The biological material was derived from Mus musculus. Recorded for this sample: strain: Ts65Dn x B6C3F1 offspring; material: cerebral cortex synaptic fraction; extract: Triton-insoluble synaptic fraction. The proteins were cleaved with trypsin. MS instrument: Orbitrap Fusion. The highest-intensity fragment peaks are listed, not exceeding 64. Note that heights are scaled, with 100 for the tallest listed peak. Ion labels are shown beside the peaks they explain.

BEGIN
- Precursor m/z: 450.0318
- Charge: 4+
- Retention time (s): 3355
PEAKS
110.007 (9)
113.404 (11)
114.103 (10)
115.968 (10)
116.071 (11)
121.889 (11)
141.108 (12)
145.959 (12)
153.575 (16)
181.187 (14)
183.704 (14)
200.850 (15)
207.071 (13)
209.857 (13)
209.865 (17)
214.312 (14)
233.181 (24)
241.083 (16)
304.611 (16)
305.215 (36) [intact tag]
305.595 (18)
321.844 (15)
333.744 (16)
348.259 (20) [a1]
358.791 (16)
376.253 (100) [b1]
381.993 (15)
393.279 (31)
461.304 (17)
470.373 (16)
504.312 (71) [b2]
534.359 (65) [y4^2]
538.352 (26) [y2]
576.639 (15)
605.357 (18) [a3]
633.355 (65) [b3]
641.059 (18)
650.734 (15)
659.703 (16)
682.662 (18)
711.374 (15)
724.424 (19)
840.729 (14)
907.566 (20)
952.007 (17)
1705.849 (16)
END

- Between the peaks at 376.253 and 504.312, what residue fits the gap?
  Measured gap 128.059 versus residue mass 128.059: a match to glutamine (Q).

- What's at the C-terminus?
  It is lysine (K).

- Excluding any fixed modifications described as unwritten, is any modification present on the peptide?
  Yes, report a TMTpro tag on the N-terminus, a TMTpro tag on K6 and a TMTpro tag on K8.

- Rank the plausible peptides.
  (tmtpro)-AQEPPK(tmtpro)SK(tmtpro) [98%]

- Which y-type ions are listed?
  y2 and y4.

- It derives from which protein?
  AP-2 complex subunit alpha-1 (Ap2a1, P17426), residues 291 to 298 (not unique: other genes encoding it, 1).

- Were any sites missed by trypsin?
  Cleavage was missed after K6, for a total of 1.

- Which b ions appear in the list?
  b1, b2 and b3.